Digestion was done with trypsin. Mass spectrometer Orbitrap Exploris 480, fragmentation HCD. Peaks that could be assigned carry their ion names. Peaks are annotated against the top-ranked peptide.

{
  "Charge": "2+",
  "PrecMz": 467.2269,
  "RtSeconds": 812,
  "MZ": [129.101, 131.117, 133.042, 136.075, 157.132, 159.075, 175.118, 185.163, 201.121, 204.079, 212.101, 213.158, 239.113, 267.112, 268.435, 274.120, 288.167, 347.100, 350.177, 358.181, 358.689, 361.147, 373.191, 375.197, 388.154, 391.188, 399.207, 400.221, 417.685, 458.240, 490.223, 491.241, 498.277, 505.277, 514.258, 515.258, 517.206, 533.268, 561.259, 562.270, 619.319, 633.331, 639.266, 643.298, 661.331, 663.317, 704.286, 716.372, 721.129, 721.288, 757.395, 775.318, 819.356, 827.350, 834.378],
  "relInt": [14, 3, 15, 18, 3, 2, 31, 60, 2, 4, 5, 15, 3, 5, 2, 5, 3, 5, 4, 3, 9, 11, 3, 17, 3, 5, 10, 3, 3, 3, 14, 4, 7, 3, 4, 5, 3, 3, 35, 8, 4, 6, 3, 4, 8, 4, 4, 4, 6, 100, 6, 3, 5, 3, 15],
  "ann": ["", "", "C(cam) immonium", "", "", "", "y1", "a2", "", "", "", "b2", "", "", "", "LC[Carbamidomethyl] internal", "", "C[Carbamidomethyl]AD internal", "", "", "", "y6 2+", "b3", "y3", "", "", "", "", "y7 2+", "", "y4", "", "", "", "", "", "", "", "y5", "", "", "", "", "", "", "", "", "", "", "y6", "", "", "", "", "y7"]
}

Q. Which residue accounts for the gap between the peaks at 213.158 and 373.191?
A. The distance between the peaks is 160.033, which fits the residue mass of cysteine (C) with carbamidomethylation, 160.031.

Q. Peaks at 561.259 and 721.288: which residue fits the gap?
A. Here the gap is 160.029, a match for cysteine (C) with carbamidomethylation with its residue mass of 160.031.

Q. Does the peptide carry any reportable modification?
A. Yes. On the peptide: carbamidomethylation on C3.

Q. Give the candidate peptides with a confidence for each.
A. VLC[Carbamidomethyl]ADAER (secure, 99%)

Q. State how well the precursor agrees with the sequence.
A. The error is +0.7 ppm, given a calculated m/z of 467.2266.

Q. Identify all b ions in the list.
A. b2 and b3.